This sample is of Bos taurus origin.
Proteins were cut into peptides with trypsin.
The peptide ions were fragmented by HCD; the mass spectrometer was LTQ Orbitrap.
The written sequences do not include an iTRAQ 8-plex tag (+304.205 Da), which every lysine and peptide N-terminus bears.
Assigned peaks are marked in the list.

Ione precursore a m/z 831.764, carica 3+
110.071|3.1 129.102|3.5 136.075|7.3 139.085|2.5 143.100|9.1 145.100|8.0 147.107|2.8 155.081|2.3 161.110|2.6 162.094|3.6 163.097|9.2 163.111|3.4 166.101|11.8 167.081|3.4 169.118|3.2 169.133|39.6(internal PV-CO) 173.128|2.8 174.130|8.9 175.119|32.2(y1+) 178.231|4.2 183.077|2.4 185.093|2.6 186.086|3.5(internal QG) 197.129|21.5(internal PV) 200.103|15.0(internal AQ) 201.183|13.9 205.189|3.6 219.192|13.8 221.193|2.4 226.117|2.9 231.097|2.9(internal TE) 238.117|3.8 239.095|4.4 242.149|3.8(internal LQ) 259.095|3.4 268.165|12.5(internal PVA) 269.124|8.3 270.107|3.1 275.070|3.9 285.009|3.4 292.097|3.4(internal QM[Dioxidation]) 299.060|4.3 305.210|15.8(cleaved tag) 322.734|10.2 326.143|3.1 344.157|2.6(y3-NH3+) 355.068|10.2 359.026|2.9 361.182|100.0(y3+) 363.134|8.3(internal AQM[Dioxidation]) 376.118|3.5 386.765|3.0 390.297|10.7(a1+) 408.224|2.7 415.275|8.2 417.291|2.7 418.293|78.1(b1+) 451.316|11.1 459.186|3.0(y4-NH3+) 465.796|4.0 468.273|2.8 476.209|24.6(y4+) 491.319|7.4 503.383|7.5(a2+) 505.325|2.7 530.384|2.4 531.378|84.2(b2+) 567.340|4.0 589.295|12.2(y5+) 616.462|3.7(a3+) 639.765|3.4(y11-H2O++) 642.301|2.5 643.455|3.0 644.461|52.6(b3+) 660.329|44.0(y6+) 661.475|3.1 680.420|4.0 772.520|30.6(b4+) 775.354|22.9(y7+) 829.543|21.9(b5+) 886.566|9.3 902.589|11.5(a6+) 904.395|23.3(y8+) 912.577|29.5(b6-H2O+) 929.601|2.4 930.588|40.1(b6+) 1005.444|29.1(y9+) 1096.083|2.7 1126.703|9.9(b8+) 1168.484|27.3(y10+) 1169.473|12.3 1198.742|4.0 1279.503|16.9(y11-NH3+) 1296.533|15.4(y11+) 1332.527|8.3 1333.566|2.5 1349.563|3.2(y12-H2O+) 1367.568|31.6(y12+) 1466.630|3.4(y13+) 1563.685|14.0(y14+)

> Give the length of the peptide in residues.
Length: 20 residues.

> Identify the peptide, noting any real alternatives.
ILLQGTPVAQM[Dioxidation]TEDAIDGER (90%)

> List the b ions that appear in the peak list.
b1, b2, b3, b4, b5, b6 and b8.